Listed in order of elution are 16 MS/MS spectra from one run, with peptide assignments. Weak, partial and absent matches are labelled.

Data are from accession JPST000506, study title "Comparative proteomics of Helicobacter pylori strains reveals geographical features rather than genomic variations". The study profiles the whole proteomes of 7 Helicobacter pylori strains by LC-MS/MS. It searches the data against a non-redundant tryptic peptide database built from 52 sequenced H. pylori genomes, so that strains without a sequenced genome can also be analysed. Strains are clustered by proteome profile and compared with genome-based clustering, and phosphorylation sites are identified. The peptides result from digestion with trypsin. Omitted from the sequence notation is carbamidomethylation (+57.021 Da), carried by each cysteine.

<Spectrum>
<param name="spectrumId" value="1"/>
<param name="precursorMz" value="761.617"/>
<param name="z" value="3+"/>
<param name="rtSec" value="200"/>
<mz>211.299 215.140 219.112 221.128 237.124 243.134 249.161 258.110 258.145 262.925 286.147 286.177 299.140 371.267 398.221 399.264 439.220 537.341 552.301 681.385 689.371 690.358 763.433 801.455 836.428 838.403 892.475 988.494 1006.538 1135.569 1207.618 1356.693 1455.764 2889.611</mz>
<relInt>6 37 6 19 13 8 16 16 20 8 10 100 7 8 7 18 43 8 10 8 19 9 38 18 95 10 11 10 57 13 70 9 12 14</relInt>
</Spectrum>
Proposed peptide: no confident match

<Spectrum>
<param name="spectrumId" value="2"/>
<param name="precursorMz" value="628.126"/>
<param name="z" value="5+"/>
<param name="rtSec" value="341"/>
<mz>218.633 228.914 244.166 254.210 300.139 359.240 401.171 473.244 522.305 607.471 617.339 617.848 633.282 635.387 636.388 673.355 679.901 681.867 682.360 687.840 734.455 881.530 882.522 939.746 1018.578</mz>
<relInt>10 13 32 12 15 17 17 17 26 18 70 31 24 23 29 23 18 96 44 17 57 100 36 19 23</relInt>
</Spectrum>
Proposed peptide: M(ox)KEDLKPMAWGAISSLEGASHFVIYLAR
Probability: 55%
Runners-up: MKEDLKPM(ox)AWGAISSLEGASHFVIYLAR (confidence 15%); MKEDLKPM(ox)AWGALSSLEGASHFVIYLAR (confidence 15%)
Assigned peaks under the best match: [(300.14, "int. PMA"), (359.24, "y3"), (522.31, "y4"), (617.34, "y11^2"), (617.85, "y11^2+i"), (633.28, "b5"), (635.39, "y5"), (673.36, "y12-NH3^2"), (681.87, "y12^2"), (682.36, "y12^2+i"), (687.84, "b12^2"), (734.46, "y6"), (881.53, "y7"), (882.52, "y7+i"), (1018.58, "y8")]

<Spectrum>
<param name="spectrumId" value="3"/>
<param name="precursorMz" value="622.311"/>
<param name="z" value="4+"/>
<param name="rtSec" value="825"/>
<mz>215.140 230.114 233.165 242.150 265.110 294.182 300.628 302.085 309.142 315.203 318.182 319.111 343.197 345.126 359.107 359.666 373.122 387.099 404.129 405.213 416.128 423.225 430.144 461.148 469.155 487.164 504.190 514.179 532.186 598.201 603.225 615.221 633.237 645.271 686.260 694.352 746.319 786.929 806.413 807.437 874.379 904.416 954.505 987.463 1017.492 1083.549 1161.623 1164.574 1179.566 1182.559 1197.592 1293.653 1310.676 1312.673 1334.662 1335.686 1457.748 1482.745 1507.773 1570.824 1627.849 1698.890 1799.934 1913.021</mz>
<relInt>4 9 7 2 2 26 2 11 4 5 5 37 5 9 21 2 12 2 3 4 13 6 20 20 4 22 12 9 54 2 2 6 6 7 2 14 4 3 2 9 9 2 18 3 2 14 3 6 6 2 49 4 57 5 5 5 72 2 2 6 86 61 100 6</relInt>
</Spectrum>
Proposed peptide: TIQSGDTVGIFQIESGM(ox)FQGLNK
Probability: 60%
Assigned peaks: [(215.14, "b2"), (315.20, "a3"), (343.20, "b3"), (954.51, "b10-H2O"), (1627.85, "y14")]

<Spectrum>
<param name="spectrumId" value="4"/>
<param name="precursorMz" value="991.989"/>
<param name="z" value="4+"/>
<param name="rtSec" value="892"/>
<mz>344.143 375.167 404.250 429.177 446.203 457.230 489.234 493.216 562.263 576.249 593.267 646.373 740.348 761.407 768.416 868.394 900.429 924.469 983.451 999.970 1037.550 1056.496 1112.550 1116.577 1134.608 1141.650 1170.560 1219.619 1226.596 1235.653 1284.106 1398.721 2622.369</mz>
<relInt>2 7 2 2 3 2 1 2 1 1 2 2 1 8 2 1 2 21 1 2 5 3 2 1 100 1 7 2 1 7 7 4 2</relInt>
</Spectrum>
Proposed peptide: unknown

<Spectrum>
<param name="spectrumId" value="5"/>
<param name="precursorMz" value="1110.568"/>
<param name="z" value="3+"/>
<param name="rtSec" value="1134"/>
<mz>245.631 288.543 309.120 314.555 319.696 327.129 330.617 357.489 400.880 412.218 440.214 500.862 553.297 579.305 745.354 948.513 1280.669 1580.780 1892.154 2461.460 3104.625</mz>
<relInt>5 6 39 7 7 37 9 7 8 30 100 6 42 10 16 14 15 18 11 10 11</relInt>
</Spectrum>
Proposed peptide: VNLLYHYLTSSEFSMQVNVIIEGFEQLR
Probability: 45%
Assigned peaks: no ion series assigned

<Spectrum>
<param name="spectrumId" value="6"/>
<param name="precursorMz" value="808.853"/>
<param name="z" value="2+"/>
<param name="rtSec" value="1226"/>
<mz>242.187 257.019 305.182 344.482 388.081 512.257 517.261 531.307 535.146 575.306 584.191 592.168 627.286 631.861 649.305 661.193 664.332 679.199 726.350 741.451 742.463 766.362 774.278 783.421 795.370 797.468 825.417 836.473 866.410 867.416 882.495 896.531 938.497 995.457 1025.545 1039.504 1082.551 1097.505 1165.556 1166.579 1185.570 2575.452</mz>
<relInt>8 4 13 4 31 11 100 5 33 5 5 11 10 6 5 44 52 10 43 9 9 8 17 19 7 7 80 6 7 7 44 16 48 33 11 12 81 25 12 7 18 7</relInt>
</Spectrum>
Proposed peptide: no confident match
Seems to contain ions of: TLLKPDDVMDGVASM(ox)IHEVGIEAMFPDGTK, charge 4, m/z 808.89; its peaks: y3 305.18, y5 517.26, y6 664.33, b7 783.42, y7 795.37, y8 866.41, b8 882.50, y9 995.46, y11 1165.56, b11 1185.57

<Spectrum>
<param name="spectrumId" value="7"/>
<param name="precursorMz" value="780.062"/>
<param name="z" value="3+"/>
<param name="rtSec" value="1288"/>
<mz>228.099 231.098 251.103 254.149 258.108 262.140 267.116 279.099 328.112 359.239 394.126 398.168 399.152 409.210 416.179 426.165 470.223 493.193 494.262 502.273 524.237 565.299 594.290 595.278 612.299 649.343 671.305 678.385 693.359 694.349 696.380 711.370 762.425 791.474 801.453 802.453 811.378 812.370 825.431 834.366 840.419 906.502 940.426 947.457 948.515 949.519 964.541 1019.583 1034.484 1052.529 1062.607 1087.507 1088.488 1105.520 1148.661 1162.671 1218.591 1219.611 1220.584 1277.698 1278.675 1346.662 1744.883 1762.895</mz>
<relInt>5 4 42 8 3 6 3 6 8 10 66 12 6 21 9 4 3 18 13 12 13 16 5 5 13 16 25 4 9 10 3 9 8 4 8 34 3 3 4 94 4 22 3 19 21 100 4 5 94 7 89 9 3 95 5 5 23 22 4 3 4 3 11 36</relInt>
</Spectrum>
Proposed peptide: no confident match

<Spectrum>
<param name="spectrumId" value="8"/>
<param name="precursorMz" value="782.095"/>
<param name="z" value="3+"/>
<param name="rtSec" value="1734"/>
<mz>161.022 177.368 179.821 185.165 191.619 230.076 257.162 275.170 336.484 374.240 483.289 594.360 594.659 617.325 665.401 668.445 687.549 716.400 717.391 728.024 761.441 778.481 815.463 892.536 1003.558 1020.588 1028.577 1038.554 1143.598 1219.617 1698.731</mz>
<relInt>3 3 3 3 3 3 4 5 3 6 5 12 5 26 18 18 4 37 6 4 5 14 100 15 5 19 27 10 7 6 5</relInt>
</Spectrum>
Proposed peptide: none found

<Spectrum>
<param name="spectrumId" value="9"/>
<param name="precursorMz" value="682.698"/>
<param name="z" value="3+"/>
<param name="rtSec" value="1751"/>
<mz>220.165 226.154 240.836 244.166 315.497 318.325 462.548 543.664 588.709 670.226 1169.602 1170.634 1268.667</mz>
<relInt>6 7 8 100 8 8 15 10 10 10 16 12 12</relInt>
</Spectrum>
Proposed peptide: TGINTAYGKNLIGSFHQPK
Probability: 60%
Assigned peaks: [(226.15, "y2-H2O"), (244.17, "y2"), (1268.67, "y11")]

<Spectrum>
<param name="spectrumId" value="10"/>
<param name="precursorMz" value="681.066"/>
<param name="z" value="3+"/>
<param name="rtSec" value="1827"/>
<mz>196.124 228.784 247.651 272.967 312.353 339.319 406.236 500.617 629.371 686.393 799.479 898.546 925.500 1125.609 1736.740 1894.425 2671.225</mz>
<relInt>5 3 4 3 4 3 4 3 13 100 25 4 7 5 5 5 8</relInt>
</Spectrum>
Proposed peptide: ITTKNQELADKIIVLVDK
Probability: 60%
Assigned peaks: [(686.39, "b6"), (799.48, "y14^2")]

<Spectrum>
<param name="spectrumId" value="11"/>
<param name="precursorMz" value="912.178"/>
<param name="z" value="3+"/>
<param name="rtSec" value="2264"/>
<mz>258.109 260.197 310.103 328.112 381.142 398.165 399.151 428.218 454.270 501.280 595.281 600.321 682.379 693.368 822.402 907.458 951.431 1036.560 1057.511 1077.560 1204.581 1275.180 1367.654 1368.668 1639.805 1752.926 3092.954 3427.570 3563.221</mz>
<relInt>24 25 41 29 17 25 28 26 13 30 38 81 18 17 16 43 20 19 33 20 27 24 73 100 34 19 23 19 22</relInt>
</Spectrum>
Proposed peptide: no peptide assigned

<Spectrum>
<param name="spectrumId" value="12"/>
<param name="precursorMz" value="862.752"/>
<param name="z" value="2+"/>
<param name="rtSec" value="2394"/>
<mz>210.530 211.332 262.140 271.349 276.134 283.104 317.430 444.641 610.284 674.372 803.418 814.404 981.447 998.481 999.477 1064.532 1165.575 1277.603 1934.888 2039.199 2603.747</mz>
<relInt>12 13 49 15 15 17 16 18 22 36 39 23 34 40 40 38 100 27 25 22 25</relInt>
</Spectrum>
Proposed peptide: unknown

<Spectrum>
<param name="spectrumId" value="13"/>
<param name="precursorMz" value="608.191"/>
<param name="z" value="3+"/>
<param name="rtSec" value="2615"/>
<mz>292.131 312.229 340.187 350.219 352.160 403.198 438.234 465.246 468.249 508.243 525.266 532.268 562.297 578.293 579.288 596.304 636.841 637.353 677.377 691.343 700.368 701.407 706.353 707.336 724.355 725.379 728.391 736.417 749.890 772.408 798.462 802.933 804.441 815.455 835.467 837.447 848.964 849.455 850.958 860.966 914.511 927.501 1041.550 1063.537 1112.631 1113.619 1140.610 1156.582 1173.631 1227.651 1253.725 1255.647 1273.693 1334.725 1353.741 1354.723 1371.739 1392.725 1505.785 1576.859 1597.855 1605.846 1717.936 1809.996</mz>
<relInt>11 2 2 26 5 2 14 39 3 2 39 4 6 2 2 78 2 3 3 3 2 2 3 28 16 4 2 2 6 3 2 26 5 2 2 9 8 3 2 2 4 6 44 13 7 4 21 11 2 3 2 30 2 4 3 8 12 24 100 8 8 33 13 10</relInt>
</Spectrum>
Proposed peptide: unassigned

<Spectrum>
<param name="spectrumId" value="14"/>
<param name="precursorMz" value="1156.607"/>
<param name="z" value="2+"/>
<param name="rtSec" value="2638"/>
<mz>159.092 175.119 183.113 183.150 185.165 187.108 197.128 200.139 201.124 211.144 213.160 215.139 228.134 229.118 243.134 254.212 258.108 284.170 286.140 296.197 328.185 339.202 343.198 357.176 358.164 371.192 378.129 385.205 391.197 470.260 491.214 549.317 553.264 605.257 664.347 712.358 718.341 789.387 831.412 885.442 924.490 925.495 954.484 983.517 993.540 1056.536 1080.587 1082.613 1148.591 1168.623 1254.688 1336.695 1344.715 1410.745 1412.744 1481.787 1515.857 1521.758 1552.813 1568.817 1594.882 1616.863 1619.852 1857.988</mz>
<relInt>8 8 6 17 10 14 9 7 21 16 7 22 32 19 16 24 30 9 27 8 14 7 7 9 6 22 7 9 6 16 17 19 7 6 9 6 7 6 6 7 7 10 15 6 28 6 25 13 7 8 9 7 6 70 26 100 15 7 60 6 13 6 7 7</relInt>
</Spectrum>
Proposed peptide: LNIDDFIAPLFVIESDSYIK
Probability: 90%
Modified residues: none | Order taken from the database: L1-N2, I3-F6, P9-V12, I13-E14, S15-K20
Assigned peaks: [(200.14, "a2"), (228.13, "b2"), (378.13, "int. DDF"), (491.21, "int. IDDF"), (553.26, "b5-H2O"), (712.36, "y6"), (718.34, "b6"), (831.41, "b7"), (885.44, "b8-NH3"), (954.48, "y8"), (1410.75, "y12"), (1481.79, "y13"), (1594.88, "y14")]

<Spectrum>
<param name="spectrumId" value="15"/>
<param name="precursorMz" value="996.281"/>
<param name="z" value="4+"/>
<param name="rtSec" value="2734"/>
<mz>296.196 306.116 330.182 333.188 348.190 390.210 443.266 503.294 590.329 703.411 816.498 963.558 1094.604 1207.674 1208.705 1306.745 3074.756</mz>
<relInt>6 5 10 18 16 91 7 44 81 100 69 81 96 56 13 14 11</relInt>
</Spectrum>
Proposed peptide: VFTIANFFSSNHDFITGFFVVLTAVLMFLISLGASR
Probability: 90%
Modified residues: none | Order taken from the database: V1-T3, I4-A24, A34-R36
Assigned peaks: [(330.18, "b3-H2O"), (333.19, "y3"), (348.19, "b3"), (390.21, "y4"), (443.27, "b4-H2O"), (503.29, "y5"), (590.33, "y6"), (703.41, "y7"), (816.50, "y8"), (963.56, "y9"), (1094.60, "y10"), (1207.67, "y11"), (1306.75, "y12")]

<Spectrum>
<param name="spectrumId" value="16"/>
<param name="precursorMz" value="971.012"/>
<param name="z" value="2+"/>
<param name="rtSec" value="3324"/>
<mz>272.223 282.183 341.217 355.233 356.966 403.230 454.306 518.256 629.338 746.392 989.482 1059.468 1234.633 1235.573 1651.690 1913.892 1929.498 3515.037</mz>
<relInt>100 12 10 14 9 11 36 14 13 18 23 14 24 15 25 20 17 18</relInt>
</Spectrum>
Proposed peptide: IDQPNEATSAINRKIDR
Probability: 60%
Assigned peaks: [(403.23, "y3")]